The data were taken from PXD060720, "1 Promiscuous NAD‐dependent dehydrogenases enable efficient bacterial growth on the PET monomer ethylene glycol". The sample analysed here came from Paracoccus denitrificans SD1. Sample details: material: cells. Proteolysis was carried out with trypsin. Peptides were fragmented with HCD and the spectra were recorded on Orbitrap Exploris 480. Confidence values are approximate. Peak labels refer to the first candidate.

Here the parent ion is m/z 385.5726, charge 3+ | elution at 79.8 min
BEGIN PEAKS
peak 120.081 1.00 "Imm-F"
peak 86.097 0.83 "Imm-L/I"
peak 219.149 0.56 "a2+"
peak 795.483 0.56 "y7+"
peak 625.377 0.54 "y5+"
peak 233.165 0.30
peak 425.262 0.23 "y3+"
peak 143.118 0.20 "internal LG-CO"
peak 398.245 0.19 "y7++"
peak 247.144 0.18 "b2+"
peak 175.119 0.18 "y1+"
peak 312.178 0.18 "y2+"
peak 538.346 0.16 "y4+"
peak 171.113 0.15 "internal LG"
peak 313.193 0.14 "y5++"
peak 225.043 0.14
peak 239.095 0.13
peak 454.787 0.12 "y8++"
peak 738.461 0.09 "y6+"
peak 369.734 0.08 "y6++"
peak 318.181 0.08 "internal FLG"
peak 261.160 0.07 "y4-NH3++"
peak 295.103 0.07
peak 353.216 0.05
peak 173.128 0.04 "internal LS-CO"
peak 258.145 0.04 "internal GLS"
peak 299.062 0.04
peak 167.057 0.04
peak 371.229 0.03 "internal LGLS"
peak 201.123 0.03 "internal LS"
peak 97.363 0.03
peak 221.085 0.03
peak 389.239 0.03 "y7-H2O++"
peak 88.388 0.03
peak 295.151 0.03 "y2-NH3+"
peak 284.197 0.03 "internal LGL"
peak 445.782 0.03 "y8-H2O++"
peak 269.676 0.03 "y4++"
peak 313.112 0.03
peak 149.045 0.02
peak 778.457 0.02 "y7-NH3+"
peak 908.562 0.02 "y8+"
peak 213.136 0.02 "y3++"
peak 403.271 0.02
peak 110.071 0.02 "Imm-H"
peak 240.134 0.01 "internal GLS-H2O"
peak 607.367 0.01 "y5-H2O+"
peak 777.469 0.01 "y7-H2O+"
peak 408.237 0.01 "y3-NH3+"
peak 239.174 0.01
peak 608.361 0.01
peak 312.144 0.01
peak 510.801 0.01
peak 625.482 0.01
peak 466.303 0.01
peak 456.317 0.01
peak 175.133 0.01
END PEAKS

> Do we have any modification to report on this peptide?
Modifications to report: none.

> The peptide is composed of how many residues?
10 residues in total.

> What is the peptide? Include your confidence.
VFLGLSLLHR [99%]

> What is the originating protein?
Ppx/GppA phosphatase (Pden_1303, A1B1L4), residues 410 to 419.

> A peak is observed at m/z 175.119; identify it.
That peak, m/z 175.119, is y1+: the last residue (R), charge 1+.

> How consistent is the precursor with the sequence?
Calculated m/z 385.5730 implies an error of -1.0 ppm.

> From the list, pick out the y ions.
y1, y2, y3, y4, y5, y6, y7 and y8.